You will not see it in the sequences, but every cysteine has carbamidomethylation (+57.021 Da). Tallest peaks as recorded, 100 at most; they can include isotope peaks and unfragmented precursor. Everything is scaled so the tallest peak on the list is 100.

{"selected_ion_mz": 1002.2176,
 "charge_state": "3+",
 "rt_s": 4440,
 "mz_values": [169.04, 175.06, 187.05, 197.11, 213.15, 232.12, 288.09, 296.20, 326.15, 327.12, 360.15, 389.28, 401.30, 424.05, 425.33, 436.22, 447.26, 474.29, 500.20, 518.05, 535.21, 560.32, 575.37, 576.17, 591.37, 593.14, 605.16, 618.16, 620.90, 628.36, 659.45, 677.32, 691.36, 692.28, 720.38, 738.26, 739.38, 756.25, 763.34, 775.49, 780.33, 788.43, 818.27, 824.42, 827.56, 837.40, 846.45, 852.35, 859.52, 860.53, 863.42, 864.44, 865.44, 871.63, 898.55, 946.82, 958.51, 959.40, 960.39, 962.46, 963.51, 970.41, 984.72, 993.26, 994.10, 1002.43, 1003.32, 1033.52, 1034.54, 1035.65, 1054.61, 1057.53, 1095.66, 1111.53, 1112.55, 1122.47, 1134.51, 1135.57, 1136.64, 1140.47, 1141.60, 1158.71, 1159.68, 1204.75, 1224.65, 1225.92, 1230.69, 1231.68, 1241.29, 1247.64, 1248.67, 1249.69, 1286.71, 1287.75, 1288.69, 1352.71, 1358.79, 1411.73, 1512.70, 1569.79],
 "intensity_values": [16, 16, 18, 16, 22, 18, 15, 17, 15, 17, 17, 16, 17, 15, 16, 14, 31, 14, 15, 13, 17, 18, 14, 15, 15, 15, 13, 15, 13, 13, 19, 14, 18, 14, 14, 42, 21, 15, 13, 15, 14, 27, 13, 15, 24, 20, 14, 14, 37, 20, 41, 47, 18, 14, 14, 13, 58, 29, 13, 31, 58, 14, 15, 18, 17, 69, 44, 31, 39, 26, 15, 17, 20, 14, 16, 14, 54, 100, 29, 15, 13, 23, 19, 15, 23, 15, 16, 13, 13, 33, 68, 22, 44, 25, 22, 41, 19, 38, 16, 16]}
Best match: VLLVAN(deam)GDDVNIGAPVVAGATVVAEVISQGR (good, 90%); VLLVANGDDVN(deam)IGAPVVAGATVVAEVISQGR (speculative, 10%)
Same sequence; the site is what is uncertain.
PTMs: deamidation on N6
Formula: C131H222N36O44
Monoisotopic mass: 3003.6241 Da
Backbone bonds with an ion: 19 of 30
Observed mass: 3003.631 Da
Marked peaks, assuming the first:
ion	m/z
y1	175.06
y2	232.12
y3	360.15
y4	447.26
y5	560.32
y6	659.45
y7	788.43
y8	859.52
y9	958.51
y10	1057.53
y11	1158.71
y13	1286.71
b2	213.15
b4	425.33
b9	898.55
b11	1111.53
b12	1224.65
b14	1352.71
b17 2+	824.42
y8 iso1	860.53
y9 iso1	959.40
y11 iso1	1159.68
y13 iso1	1287.75

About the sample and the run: The enzyme used for digestion was trypsin. Fragmentation was carried out by HCD, with Orbitrap Fusion as the instrument. MS2 resolution: low (0.5 m/z tolerance).